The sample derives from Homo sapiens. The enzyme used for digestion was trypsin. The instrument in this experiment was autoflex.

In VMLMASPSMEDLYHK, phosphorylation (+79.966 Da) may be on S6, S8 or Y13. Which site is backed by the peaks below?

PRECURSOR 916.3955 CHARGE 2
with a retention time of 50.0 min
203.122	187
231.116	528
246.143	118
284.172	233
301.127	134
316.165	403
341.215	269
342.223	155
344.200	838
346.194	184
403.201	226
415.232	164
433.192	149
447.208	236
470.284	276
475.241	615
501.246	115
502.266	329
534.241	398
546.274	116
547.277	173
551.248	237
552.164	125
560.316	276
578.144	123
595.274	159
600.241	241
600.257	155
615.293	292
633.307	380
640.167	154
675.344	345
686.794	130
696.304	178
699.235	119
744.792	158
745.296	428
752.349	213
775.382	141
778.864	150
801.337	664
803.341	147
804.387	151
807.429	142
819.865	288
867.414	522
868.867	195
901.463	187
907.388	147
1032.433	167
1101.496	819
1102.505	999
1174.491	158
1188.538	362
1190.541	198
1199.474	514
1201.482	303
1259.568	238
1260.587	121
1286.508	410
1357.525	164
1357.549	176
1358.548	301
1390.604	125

Compatible with y9^2 at 600.241, b6 at 633.307 and y9 at 1199.474: S8. Not compatible: S6. What is seen for y4 at 560.316, y5 at 675.344 and y6 at 804.387 fits S8 and does not fit Y13. Result: site S8, VMLMASPS[Phospho]MEDLYHK.

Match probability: 99%
Fragment assignments:
* 284.172 = y2
* 560.316 = y4
* 675.344 = y5
* 804.387 = y6
* 1199.474 = y9
* 600.241 = y9^2
* 1286.508 = y10
* 1357.549 = y11
* 744.792 = y12^2
* 801.337 = y13^2
* 231.116 = b2
* 344.200 = b3
* 475.241 = b4
* 546.274 = b5
* 633.307 = b6
* 1101.496 = y9-H3PO4
* 551.248 = y9-H3PO4^2
* 1188.538 = y10-H3PO4
* 1259.568 = y11-H3PO4
* 1390.604 = y12-H3PO4
* 752.349 = y13-H3PO4^2
* 615.293 = b6-H2O
* 1174.491 = b11-H3PO4
* 203.122 = a2
* 867.414 = parent-H3PO4^2
* 907.388 = parent-H2O^2
* 301.127 = int YH
* 316.165 = int LMA
* 403.201 = int LMAS
* 447.208 = int MLMA
* 640.167 = int PS[Phospho]MED
* 1102.505 = y9-H3PO4+i